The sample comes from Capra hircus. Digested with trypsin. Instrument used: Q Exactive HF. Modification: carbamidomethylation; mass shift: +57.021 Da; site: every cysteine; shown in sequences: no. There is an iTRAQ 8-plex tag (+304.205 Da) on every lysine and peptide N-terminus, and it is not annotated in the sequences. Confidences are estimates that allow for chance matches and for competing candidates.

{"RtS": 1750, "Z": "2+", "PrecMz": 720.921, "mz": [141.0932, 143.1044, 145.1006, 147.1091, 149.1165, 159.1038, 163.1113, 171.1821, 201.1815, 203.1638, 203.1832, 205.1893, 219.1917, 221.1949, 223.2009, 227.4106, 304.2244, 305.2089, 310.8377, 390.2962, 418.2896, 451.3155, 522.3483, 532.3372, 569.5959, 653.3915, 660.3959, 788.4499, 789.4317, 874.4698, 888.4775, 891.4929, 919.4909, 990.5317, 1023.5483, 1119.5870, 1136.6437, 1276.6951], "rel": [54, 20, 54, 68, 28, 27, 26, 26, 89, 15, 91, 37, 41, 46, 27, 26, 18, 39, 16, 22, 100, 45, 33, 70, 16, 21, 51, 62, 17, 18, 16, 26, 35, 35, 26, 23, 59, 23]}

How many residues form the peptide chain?
Peptide length = 7 residues.

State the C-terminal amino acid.
Lysine, written K.

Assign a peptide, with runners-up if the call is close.
* LNQQMAK (confidence 99%)

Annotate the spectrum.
{"305.2089": "cleaved tag", "390.2962": "a1+", "418.2896": "b1+", "451.3155": "y1+", "522.3483": "y2+", "532.3372": "b2+", "653.3915": "y3+", "660.3959": "b3+", "788.4499": "b4+", "891.4929": "a5+", "919.4909": "b5+", "990.5317": "b6+", "1023.5483": "y6+"}

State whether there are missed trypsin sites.
No, none.